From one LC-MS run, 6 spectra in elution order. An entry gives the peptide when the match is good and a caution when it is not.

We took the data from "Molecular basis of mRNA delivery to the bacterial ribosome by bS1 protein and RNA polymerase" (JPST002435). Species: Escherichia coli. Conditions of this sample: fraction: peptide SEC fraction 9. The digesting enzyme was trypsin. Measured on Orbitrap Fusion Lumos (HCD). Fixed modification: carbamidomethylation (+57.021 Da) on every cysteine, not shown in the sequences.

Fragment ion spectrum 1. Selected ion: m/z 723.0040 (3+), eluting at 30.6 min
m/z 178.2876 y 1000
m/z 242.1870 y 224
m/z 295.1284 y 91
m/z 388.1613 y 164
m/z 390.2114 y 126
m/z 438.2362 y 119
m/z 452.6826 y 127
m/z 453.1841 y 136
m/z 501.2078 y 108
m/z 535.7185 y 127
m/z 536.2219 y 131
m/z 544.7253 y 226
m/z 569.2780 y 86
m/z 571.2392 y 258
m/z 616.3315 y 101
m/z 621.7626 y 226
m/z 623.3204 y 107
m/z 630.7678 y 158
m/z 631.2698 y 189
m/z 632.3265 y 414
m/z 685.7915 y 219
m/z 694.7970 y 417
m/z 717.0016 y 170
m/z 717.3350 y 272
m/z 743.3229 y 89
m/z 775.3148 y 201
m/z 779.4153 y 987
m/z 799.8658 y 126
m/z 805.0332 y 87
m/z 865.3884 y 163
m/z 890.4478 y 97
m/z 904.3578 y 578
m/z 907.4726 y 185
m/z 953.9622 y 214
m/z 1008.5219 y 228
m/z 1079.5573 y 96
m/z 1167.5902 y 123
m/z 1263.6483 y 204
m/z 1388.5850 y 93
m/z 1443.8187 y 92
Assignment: HGHNE[Methyl]ADEPSATQPLMYQK
Estimated probability: 80%
Next best: none in contention
Precursor neutral mass: 2165.990 Da
Fragment annotation: {"b5 2+": 295.1284, "b7 2+": 388.1613, "y6 2+": 390.2114, "y3": 438.2362, "b8 2+": 452.6826, "b8 2+ M+1": 453.1841, "b9 2+": 501.2078, "b10-H2O 2+": 535.7185, "b10-H2O 2+ M+1": 536.2219, "b10 2+": 544.7253, "y4": 569.2780, "b5-H2O": 571.2392, "b12-H2O 2+": 621.7626, "y11-H2O 2+": 623.3204, "b12 2+": 630.7678, "b12 2+ M+1": 631.2698, "y11 2+": 632.3265, "b13-H2O 2+": 685.7915, "b13 2+": 694.7970, "parent-H2O 3+": 717.0016, "parent-NH3 3+": 717.3350, "b14 2+": 743.3229, "b7": 775.3148, "y6": 779.4153, "b15 2+": 799.8658, "b16 2+": 865.3884, "y7-NH3": 890.4478, "b8": 904.3578, "y7": 907.4726, "y8": 1008.5219, "y9": 1079.5573, "y11": 1263.6483, "b13": 1388.5850}

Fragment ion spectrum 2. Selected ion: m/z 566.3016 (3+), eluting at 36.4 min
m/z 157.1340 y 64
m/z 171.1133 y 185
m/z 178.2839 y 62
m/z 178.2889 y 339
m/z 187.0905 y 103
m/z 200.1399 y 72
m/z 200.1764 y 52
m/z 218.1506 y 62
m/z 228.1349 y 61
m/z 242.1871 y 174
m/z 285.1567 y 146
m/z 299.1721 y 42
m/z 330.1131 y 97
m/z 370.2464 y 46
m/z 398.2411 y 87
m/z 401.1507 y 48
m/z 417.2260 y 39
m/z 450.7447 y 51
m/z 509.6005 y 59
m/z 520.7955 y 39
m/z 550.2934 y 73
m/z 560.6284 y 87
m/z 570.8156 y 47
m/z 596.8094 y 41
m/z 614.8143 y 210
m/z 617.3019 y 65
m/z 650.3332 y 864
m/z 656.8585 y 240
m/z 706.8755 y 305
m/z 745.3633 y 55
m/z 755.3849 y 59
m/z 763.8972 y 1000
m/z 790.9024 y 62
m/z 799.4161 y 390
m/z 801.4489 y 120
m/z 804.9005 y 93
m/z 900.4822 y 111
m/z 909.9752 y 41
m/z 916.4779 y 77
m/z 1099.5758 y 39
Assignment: VANLAEAQPDREIE[Methyl]K
Estimated probability: 30%
Next best: VANLAEAQPDRE[Methyl]IEK, probability 30%; VANLAEAQPDR[Methyl]EIEK, probability 15%; VANLAEAQPD[Methyl]REIEK, probability 10%
Precursor neutral mass: 1695.883 Da
Fragment annotation, assuming the first: {"b2": 171.1133, "int NL-CO": 200.1399, "int NL": 228.1349, "b3": 285.1567, "int ANL": 299.1721, "a4": 370.2464, "b4": 398.2411, "y7 2+": 450.7447, "y13 3+": 509.6005, "y9 2+": 550.2934, "parent-NH3 3+": 560.6284, "y10 2+": 614.8143, "y11 2+": 650.3332, "y12 2+": 706.8755, "y13-NH3 2+": 755.3849, "y13 2+": 763.8972, "y14-NH3 2+": 790.9024, "y14 2+": 799.4161, "y7": 900.4822, "y9": 1099.5758}

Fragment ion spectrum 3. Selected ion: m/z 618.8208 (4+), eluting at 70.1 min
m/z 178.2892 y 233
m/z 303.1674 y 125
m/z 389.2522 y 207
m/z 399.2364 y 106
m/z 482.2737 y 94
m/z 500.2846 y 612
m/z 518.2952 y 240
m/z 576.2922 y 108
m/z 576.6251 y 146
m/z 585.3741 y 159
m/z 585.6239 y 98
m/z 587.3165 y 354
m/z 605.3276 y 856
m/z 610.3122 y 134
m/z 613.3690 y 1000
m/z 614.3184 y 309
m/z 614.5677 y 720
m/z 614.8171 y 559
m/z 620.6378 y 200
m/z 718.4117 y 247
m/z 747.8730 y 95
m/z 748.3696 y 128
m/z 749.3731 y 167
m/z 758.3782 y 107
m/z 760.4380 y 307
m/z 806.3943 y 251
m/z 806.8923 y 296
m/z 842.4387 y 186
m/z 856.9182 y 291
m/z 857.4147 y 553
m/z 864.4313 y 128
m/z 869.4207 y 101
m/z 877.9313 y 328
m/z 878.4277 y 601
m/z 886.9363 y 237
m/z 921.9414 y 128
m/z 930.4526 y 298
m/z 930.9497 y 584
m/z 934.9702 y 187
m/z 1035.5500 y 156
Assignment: RIETLFTNDLD[Dehydrated]HGPYISETLR
Estimated probability: 40%
Next best: RIETLFTND[Dehydrated]LDHGPYISETLR, probability 40%; RIETLFT[Dehydrated]NDLDHGPYISETLR, probability 5%
Precursor neutral mass: 2471.254 Da
Fragment annotation, assuming the first: {"y5 2+": 303.1674, "y3": 389.2522, "b3": 399.2364, "b4-H2O": 482.2737, "b4": 500.2846, "y4": 518.2952, "a5": 585.3741, "b15 3+": 585.6239, "y5-H2O": 587.3165, "y5": 605.3276, "b5": 613.3690, "parent-H2O 4+": 614.3184, "parent-NH3 4+": 614.5677, "parent-NH3 4+ M+1": 614.8171, "y16 3+": 620.6378, "y6": 718.4117, "b13 2+": 747.8730, "b13 2+ M+1": 748.3696, "y13 2+": 749.3731, "b6": 760.4380, "y14 2+": 806.3943, "y14 2+ M+1": 806.8923, "y15 2+": 856.9182, "y15 2+ M+1": 857.4147, "b15-NH3 2+": 869.4207, "b15 2+": 877.9313, "b15 2+ M+1": 878.4277, "y16-NH3 2+": 921.9414, "y16 2+": 930.4526, "y16 2+ M+1": 930.9497, "y9": 1035.5500}

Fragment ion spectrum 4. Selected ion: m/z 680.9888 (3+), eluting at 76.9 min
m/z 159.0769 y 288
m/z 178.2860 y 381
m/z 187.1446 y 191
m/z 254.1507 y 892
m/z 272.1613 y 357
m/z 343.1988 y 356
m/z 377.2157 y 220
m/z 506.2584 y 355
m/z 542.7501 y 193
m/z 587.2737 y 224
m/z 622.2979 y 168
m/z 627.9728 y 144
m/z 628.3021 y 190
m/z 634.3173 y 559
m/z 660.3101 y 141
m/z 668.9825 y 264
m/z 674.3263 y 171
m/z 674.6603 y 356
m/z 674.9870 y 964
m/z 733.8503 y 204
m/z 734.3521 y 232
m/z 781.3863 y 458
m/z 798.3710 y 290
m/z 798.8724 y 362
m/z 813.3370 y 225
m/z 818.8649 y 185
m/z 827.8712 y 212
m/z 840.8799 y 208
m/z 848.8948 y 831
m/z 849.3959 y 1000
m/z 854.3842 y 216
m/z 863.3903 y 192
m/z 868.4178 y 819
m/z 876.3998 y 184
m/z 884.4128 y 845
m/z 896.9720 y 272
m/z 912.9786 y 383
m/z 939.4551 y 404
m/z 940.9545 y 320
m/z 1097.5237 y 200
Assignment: ASLATESFISAASFQETTR, carrying an aluminium ion in place of three protons (+23.958 Da) at an undetermined site
Estimated probability: 90%
Next best: none in contention
Precursor neutral mass: 2039.945 Da
Fragment annotation: {"b2": 159.0769, "b3-H2O": 254.1507, "b3": 272.1613, "b4": 343.1988, "y3": 377.2157, "y4": 506.2584, "y17 3+": 628.3021, "y5": 634.3173, "parent-H2O 3+": 674.9870, "y6": 781.3863, "b8-H2O": 813.3370, "y15-H2O 2+": 840.8799, "y7": 868.4178, "y16-H2O 2+": 876.3998, "y8": 939.4551, "y10": 1097.5237}

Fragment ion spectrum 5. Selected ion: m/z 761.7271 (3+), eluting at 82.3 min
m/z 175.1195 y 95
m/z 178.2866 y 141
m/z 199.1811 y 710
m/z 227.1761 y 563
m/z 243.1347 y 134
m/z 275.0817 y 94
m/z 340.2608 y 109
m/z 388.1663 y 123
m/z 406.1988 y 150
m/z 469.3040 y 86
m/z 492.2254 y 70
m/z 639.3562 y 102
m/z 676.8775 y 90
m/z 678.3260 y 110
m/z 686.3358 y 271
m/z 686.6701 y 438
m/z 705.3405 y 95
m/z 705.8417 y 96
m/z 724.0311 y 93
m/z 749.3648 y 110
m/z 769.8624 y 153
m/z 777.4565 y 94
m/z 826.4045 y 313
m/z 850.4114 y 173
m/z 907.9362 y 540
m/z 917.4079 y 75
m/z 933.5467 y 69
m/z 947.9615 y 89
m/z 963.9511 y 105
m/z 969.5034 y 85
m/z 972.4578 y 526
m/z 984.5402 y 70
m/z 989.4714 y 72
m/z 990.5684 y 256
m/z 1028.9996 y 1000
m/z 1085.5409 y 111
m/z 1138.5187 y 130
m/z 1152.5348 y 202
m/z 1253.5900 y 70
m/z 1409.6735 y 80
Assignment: LLLEYLEEKYEE[Methyl]HLYER
Estimated probability: 30%
Next best: LLLEYLEEKYE[Methyl]EHLYER, probability 30%; LLLEYLEEKYEEHLYE[Methyl]R, probability 25%
Precursor neutral mass: 2282.159 Da
Fragment annotation, assuming the first: {"y1": 175.1195, "a2": 199.1811, "b2": 227.1761, "int LE": 243.1347, "b3": 340.2608, "int LEY": 406.1988, "b4": 469.3040, "y15 3+": 686.3358, "y15 3+ M+1": 686.6701, "y10 2+": 705.3405, "y10 2+ M+1": 705.8417, "y16 3+": 724.0311, "y11 2+": 769.8624, "y12 2+": 826.4045, "y13 2+": 907.9362, "y14-NH3 2+": 963.9511, "y14 2+": 972.4578, "y7": 989.4714, "y15 2+": 1028.9996, "y16 2+": 1085.5409, "y8": 1152.5348, "y10": 1409.6735}

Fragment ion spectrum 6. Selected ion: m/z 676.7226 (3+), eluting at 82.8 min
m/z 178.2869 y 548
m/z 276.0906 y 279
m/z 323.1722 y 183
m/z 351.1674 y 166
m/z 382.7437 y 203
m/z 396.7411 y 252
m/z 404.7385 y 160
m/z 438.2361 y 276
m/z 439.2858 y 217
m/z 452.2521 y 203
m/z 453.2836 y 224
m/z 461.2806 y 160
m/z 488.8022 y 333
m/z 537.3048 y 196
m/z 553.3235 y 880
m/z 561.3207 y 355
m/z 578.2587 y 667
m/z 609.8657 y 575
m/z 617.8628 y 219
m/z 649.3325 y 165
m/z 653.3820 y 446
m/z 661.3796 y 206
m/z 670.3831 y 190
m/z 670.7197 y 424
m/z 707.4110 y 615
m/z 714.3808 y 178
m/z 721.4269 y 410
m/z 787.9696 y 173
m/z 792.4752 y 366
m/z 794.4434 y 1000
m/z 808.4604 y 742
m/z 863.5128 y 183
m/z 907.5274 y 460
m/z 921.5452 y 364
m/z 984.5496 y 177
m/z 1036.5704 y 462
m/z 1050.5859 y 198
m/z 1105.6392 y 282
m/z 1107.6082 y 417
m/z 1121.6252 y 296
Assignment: RPKEP[Oxidation]AILAEISGIVSFGK
Estimated probability: 20%
Next best: RP[Oxidation]KEPAILAEISGIVSFGK, probability 20%
Precursor neutral mass: 2027.146 Da
Fragment annotation, assuming the first: {"b7 2+": 404.7385, "y4": 438.2361, "b8 2+": 461.2806, "y5": 537.3048, "b10 2+": 561.3207, "b11 2+": 617.8628, "b12 2+": 661.3796, "parent-H2O 3+": 670.7197, "y7": 707.4110, "y8": 794.4434, "y9": 907.5274, "y10": 1036.5704, "y11": 1107.6082, "b10": 1121.6252}